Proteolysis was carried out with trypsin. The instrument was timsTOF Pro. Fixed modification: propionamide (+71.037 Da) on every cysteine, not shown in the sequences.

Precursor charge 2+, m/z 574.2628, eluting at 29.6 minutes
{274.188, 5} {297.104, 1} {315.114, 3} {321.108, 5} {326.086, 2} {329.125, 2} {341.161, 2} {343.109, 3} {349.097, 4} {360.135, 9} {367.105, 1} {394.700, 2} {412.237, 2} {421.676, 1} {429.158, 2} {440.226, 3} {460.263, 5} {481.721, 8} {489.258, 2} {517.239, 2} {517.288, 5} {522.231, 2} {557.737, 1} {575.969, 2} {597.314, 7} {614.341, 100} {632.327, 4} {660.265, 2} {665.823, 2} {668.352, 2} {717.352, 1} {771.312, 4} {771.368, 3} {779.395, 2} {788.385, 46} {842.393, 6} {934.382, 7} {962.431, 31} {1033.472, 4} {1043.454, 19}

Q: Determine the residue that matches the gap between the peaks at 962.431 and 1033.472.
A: Difference 71.041, in line with alanine (A) (residue mass 71.037).

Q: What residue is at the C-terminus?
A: R, arginine.

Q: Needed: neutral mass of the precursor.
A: Computed: 1146.511 Da. Method: (m/z − 1.00728) × 2.

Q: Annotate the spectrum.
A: 274.188 (y2), 321.108 (internal CC-CO), 329.125 (internal CPG), 341.161 (internal PGW), 343.109 (b3-NH3), 349.097 (internal CC), 360.135 (b3), 394.700 (y6(2+)), 440.226 (internal PGWV), 460.263 (y3), 481.721 (y7(2+)), 517.239 (y8(2+)), 517.288 (y4), 597.314 (y5-NH3), 614.341 (y5), 771.368 (y6-NH3), 788.385 (y6), 962.431 (y7), 1033.472 (y8)

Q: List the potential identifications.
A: NACCPGWVR
Est. probability: 99%

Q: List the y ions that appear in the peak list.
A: y2, y3, y4, y5, y6, y7 and y8.

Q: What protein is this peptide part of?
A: Carbonyl reductase [NADPH] 1 (CBR1, P16152), residues 224 to 232.

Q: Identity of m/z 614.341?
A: At m/z 614.341: y5, corresponding to the last 5 residues (PGWVR), charge 1+.